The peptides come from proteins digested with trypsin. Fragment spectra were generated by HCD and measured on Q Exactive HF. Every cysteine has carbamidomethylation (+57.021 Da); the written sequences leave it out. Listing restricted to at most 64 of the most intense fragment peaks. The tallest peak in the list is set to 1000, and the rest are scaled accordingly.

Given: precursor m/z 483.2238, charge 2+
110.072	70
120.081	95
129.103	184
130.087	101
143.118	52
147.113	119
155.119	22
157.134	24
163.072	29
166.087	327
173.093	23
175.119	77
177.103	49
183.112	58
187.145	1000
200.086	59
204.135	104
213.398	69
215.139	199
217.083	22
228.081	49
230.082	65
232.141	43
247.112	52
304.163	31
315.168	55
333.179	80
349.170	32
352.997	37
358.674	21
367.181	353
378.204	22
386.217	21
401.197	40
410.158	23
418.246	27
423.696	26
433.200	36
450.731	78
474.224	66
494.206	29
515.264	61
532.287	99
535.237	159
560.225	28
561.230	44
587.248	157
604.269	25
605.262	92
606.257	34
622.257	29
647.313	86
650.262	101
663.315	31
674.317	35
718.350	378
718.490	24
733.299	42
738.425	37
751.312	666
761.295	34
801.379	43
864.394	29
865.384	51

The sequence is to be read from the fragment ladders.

The neutral mass calculated from the precursor m/z 483.2238 and charge 2+ is 964.433 Da.

y series, read from the C-terminus, beginning at water plus a proton (19.018):
y1 147.113: +128.095 = K
y2 204.135: +57.022 = G
y3 333.179: +129.044 = E
y5 535.237: +202.058 = a gap that could be A + M, or D + S
y6 650.262: +115.025 = D
y7 751.312: +101.050 = T
y8 864.394: +113.082 = L/I
The last y ion falls 101.05 short of MH+, which corresponds to T

These steps get as far as TLTD{202.058}EGK, leaving the gaps open. L stands for leucine or isoleucine, which have the same mass.

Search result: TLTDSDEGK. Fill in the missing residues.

The gap of 202.058 is SD, calculated 202.059.
Its calculated mass is 964.435 Da, and the precursor gives 964.433.

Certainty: 99%
Annotated peaks: y1 147.113, y2 204.135, y3 333.179, y5 535.237, y6 650.262, y7 751.312, y8 864.394, b2 215.139, y1-H2O 129.103, y1-NH3 130.087, y3-H2O 315.168, y7-H2O 733.299, y8-H2O++ 423.696, a2 187.145, p-H2O++ 474.224, internal TD 217.083